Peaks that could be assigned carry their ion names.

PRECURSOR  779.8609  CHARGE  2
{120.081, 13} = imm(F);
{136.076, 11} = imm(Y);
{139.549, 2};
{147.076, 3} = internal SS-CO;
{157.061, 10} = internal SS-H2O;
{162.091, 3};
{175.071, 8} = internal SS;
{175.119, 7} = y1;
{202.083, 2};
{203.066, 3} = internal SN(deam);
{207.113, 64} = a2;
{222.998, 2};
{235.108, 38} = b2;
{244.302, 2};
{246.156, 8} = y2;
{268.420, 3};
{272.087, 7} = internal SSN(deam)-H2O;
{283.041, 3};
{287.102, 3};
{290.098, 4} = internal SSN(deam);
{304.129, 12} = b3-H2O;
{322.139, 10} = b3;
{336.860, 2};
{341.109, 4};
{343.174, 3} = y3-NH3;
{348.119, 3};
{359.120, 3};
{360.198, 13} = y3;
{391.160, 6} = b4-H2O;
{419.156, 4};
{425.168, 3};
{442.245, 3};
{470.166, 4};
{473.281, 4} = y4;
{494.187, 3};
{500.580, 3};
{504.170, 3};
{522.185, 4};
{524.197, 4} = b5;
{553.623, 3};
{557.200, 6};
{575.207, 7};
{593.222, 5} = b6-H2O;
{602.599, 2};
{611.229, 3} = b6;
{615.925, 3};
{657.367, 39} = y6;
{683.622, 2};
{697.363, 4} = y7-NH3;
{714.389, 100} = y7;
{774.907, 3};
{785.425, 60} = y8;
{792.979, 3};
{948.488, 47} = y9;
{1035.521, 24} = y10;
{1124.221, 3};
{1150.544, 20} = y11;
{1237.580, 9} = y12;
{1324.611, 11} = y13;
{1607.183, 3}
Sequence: SFSSN(deam)SYAGPSINAR - high, 99%
Formula: C66H99N19O25; Theoretical neutral mass: 1557.7060 Da; Mass error: +0.8 ppm

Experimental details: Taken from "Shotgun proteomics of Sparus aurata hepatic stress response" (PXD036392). Source species: Sparus aurata. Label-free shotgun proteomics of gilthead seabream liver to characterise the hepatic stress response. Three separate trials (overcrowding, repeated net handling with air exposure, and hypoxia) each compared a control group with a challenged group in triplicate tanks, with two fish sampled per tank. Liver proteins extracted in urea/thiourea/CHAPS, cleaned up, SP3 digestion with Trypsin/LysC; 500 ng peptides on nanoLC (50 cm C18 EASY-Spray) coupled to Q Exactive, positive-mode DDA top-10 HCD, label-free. Conditions of this sample: material: liver; trial: hypoxia; time: 48 h. Protease for the digest: trypsin. Recorded on Q Exactive.